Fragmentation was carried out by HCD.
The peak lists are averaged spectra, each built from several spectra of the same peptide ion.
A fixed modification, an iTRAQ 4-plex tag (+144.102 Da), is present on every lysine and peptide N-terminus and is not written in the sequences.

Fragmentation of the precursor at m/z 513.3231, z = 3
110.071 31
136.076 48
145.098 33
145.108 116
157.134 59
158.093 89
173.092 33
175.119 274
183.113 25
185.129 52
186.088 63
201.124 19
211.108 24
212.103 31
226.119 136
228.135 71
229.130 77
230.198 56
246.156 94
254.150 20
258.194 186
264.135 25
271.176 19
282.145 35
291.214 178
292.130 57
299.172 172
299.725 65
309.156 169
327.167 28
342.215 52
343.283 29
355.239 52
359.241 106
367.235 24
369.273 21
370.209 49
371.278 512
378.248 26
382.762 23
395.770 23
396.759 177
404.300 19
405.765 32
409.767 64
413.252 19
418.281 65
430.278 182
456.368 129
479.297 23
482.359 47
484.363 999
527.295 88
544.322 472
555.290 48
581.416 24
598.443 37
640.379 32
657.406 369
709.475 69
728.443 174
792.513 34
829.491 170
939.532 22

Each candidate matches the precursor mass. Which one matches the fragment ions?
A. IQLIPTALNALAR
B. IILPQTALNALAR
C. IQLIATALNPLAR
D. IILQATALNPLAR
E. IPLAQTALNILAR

Option B, IILPQTALNALAR. b and y ions that find a matching peak: 10 for A, 13 for B, 5 for C, 7 for D and 5 for E.

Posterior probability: 0.99
Assigned peaks: y1 (175.119), y2 (246.156), y3 (359.241), y4 (430.278), y5 (544.322), y6 (657.406), y7 (728.443), y8 (829.491), b1 (258.194), b2 (371.278), b3 (484.363), b4 (581.416), b5 (709.475), y1-NH3 (158.093), y2-NH3 (229.130), y3-NH3 (342.215), y4-NH3 (413.252), y5-NH3 (527.295), y6-NH3 (640.379), y9-H2O (939.532), b6-H2O (792.513), a1 (230.198), a2 (343.283), a3 (456.368), int TA-CO (145.098), int AL-CO (157.134), int TA (173.092), int AL (185.129), int NA (186.088), int PQ (226.119), int LN (228.135), int ALN (299.172), int PQT-H2O (309.156), int PQT (327.167), int ALNA (370.209), cleaved tag (145.108)